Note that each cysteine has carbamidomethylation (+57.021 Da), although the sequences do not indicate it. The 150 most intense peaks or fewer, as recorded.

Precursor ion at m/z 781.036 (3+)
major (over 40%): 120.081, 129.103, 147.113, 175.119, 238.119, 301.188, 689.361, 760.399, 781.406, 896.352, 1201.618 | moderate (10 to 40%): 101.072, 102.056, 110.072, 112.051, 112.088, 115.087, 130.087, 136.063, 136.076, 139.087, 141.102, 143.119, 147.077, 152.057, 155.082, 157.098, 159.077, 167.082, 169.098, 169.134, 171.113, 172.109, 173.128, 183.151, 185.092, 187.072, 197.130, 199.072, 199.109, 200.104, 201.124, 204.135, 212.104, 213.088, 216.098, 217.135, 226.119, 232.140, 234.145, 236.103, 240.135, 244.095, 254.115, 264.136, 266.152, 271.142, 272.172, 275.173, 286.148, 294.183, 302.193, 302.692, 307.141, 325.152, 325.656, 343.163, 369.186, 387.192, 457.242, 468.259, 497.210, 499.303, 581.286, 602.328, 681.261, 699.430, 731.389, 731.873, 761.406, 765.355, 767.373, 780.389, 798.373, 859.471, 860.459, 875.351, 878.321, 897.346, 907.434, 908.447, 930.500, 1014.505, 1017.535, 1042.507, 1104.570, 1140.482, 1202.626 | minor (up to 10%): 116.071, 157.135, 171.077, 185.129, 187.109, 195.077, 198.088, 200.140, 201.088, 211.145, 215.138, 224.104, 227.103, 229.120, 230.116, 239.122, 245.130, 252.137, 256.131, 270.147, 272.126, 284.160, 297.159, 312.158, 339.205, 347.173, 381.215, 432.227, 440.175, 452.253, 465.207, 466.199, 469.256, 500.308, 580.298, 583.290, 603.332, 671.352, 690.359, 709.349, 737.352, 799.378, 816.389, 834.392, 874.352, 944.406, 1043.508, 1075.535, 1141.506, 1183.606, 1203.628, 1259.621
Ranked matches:
* RET[Phospho]VDTNPFPSSAVASPTTAGR, strong, 95%
Modified residues: phosphorylation on T3 | Molecular formula: C95H154N29O38P | Calculated monoisotopic mass: 2340.0747 Da | Intensity explained: 33% | Bonds covered: 14 of 21 | Protein match: GYF domain-containing protein (NCU09657, Q7S266) | Taxon: Neurospora crassa
Annotation: 102.056: immonium E | 112.088: immonium R-NH3 | 120.081: immonium F | 175.119: y1 | 212.104: internal TAG-H2O | 230.116: internal TAG | 232.140: y2 | 238.119: internal ASP-H2O | 239.122: internal ASP-H2O isotope | 254.115: internal PSS-H2O | 256.131: internal ASP | 272.126: internal PSS | 286.148: b2 | 343.163: internal PSSA | 369.186: b3-H3PO4 | 457.242: y10-NH3(2+) | 468.259: b4-H3PO4 | 497.210: b8(2+) | 583.290: b5-H3PO4 | 602.328: y6 | 603.332: y6 isotope | 671.352: y7-H2O | 681.261: b5 | 689.361: y7 | 690.359: y7 isotope | 760.399: y8 | 761.406: y8 isotope | 798.373: b7-H3PO4 | 799.378: b7-H3PO4 isotope | 859.471: y9 | 896.352: b7 | 930.500: y10 | 1017.535: y11 | 1042.507: b9-H3PO4 | 1043.508: b9-H3PO4 isotope | 1104.570: y12 | 1140.482: b9 | 1183.606: y13-H2O | 1201.618: y13 | 1202.626: y13 isotope | 1203.628: y13 2nd isotope

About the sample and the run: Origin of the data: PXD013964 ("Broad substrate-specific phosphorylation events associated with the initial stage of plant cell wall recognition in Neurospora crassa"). Sample organism: Neurospora crassa. The enzyme used for digestion was trypsin. Which instrument? Q Exactive.